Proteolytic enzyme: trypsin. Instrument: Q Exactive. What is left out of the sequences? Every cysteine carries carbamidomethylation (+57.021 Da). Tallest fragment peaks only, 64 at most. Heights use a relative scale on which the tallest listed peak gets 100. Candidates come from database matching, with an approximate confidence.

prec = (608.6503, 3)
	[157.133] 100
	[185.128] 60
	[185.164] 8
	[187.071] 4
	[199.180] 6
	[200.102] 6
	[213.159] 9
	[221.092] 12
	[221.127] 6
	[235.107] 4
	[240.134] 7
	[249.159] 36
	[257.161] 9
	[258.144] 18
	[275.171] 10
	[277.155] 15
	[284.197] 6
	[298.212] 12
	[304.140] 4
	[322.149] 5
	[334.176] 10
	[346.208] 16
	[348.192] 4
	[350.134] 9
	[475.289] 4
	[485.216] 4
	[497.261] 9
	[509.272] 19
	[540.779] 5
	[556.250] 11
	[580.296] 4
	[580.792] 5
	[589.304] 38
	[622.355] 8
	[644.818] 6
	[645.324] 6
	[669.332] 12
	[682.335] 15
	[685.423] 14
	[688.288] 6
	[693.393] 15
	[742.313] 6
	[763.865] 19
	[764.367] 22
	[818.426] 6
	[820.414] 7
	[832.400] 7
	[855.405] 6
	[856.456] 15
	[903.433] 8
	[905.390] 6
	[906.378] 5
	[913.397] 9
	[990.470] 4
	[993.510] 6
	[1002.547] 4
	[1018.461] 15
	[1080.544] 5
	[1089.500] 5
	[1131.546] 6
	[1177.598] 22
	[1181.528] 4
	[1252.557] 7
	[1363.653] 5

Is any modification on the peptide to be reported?
The answer is no.

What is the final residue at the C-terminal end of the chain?
K, lysine.

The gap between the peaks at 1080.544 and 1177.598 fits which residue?
The peaks are 97.054 apart, matching proline (P) with residue mass 97.053.

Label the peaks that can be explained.
157.133: a2
185.128: b2
187.071: GE internal
200.102: AQ internal
221.092: YG internal
235.107: YA internal
249.159: IY-CO internal
257.161: y2-H2O
258.144: y2-NH3
275.171: y2
277.155: IY internal
298.212: b3
304.140: PSH-H2O internal
322.149: PSH internal
334.176: IYG internal
346.208: y3
348.192: YAI internal
350.134: YGE internal
485.216: PSHY internal
497.261: y8^2+
509.272: y4
540.779: y9^2+
556.250: PSHYA internal
580.296: y10-H2O^2+
580.792: y10-NH3^2+
589.304: y10^2+
622.355: y5
644.818: y11-H2O^2+
645.324: y11-H2O^2+ iso1
669.332: PSHYAI internal
682.335: y12^2+
693.393: y6
763.865: y13^2+
764.367: y13^2+ iso1
820.414: y14^2+
856.456: y7
993.510: y8
1080.544: y9
1131.546: b10
1177.598: y10
1363.653: y12

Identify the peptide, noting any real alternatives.
1. AIIYGEPSHYAIYAQK, 0.99
Looks chimeric with: TFCAHAPGAVEPLGSALK, charge 3, m/z 609.31; its peaks: y5 475.289, y7 685.423, b6 688.288, b9 913.397